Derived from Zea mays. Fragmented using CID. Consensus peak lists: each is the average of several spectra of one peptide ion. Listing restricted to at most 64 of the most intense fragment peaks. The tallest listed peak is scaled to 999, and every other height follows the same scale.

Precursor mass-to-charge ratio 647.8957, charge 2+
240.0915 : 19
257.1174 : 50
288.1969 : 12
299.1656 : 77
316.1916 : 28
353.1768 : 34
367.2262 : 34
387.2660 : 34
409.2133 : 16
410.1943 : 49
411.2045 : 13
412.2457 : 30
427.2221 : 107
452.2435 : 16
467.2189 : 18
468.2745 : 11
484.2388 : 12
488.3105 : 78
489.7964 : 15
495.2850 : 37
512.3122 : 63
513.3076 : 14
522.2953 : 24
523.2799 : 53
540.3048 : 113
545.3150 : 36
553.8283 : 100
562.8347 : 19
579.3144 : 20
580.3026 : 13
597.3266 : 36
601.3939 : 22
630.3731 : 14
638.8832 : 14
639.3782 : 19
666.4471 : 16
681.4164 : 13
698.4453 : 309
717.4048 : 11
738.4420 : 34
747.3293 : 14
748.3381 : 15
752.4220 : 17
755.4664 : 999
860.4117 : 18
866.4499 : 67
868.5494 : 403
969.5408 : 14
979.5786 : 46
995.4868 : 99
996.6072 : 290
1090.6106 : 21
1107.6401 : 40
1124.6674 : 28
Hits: {"GLQQLGPLTVLR": "99%"}
Formula: C58H103N17O16 | Share of listed intensity explained: 84% | Bond coverage: 9 of 11 | Order not shown by the fragments: G1-L2, L11-R12
Assignments:
internal-QQ 257.1174
y2 288.1969
b3 299.1656
y3 387.2660
b4-H2O 409.2133
b4-NH3 410.1943
b4-NH3 M+1 411.2045
b4 427.2221
y4 488.3105
y9-H2O^2+ 489.7964
a5 512.3122
a5 M+1 513.3076
b5-H2O 522.2953
b5-NH3 523.2799
b5 540.3048
y10-H2O^2+ 553.8283
y10^2+ 562.8347
b6-H2O 579.3144
b6-NH3 580.3026
b6 597.3266
y5 601.3939
p-H2O^2+ 638.8832
p-NH3^2+ 639.3782
y6-NH3 681.4164
y6 698.4453
y7-NH3 738.4420
y7 755.4664
y8 868.5494
y9-NH3 979.5786
y9 996.6072
y10-NH3 1107.6401
y10 1124.6674